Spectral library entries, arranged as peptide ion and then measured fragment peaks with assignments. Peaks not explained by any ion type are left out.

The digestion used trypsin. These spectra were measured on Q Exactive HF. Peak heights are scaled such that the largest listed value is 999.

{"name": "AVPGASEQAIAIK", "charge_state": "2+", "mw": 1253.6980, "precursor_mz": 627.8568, "peakList": {"127.087": [260, "PG-CO internal"],"129.102": [734, "y1-H2O+"],"130.087": [384, "y1-NH3+"],"143.118": [659, "a2+"],"147.113": [659, "y1+"],"155.082": [999, "PG internal"],"171.113": [155, "b2+"],"185.128": [111, "AI internal"],"226.119": [556, "PGA internal"],"260.196": [328, "y2+"],"313.150": [139, "PGAS internal"],"331.233": [464, "y3+"],"345.142": [129, "SEQ internal"],"416.176": [186, "ASEQ internal"],"442.189": [222, "PGASE internal"],"444.317": [242, "y4+"],"515.356": [164, "y5+"],"542.807": [169, "y11++"],"570.250": [220, "PGASEQ internal"],"643.415": [135, "y6+"],"772.443": [123, "y7+"],"859.493": [365, "y8+"],"930.528": [273, "y9+"],"987.544": [840, "y10+"],"1084.590": [146, "y11+"]}}
Confidence: secure

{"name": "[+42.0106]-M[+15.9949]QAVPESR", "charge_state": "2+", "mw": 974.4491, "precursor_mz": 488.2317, "peakList": {"158.092": [266, "y1-NH3+"],"172.108": [95, "QA-CO internal"],"175.119": [999, "y1+"],"190.053": [506, "b1+"],"199.108": [127, "PE-CO internal"],"200.102": [149, "QA internal"],"227.101": [172, "PE internal"],"245.125": [116, "y2-NH3+"],"262.151": [693, "y2+"],"318.112": [413, "b2+"],"389.149": [140, "b3+"],"471.216": [134, "y4-NH3+"],"587.310": [185, "y5+"],"658.354": [118, "y6+"],"786.402": [213, "y7+"]}}
Confidence: secure

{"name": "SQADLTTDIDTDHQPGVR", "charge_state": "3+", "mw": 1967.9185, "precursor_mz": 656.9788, "peakList": {"175.119": [382, "y1+"],"199.071": [392, "b2-NH3+"],"216.098": [955, "b2+"],"287.135": [209, "b3+"],"300.154": [329, "ADL internal"],"428.262": [999, "y4+"],"556.320": [341, "y5+"],"693.383": [737, "y6+"],"808.397": [204, "y7+"],"909.448": [312, "y8+"],"1024.477": [355, "y9+"]}}
Confidence: secure